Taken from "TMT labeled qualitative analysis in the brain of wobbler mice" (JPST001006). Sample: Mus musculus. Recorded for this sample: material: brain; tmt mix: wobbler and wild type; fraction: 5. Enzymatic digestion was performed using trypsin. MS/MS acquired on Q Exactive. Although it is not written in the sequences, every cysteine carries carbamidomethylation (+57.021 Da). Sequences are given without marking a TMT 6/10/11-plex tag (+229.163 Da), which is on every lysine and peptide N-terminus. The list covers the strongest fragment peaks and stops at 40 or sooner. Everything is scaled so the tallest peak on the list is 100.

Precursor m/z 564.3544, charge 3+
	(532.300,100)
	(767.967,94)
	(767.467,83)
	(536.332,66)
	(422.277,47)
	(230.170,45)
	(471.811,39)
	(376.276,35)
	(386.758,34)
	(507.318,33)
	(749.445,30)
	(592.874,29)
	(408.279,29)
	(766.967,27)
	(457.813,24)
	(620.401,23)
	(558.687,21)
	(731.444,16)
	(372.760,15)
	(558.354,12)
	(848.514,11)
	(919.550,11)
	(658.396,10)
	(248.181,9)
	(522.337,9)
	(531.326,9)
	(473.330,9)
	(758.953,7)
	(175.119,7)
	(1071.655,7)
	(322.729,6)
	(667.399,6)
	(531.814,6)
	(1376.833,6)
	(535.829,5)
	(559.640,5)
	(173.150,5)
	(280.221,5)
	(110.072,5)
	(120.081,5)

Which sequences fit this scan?
KGQAVELMK
Match confidence: firm

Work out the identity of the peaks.
y1 376.276, y2 507.318, y3 620.401, y4 749.445, y5 848.514, y6 919.550, b2^2+ 322.729, b3^2+ 386.758, b4^2+ 422.277, b5^2+ 471.811, b6 1071.655, b6^2+ 536.332, b7^2+ 592.874, b8^2+ 658.396, precursor-H2O^3+ 558.354, whole tag 230.170, precursor-H2O^3+ iso1 558.687

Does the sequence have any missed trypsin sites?
Missed after K1; count 1.

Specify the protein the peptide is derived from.
Protein phosphatase 1E (Ppm1e, Q80TL0), residues 354 to 362.